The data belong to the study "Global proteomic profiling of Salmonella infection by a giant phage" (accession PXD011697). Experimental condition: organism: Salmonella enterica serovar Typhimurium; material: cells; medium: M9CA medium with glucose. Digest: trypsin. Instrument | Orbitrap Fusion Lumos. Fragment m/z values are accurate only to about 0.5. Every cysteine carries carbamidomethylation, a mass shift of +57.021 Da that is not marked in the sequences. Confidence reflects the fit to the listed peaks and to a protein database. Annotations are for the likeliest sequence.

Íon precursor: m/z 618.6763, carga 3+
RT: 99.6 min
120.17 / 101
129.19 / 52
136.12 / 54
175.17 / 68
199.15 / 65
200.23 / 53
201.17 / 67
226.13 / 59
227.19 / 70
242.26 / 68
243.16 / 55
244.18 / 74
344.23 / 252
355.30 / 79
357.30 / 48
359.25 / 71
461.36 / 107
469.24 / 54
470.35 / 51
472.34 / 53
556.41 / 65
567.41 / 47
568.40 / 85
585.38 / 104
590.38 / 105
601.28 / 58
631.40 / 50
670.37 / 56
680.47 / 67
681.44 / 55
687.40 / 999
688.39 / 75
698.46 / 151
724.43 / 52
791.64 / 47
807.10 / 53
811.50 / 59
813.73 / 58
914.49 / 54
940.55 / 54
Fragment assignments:
  175.17 y1 +R
  461.36 y4 +QSA
  590.38 y5 +E
  687.40 y6 +P
  344.23 y6++
  914.49 y8 +NI
  807.10 y14++
  242.26 b2 +QL
  355.30 b3 +L
  585.38 b5 +MV
  698.46 b6 +L
  811.50 b7 +L
  940.55 b8 +E
  670.37 y6-NH3
  567.41 b5-H2O
  568.40 b5-NH3
  680.47 b6-H2O
Match: QLLMVLLENIPEQSAR
How sure: confident, 99%
Calculated monoisotopic mass: 1853.0081 Da | Mass error: -0.5 ppm | Backbone bonds with an ion: 10 of 15 | Order not shown by the fragments: Q1-L2, M4-V5, N9-I10, Q13-A15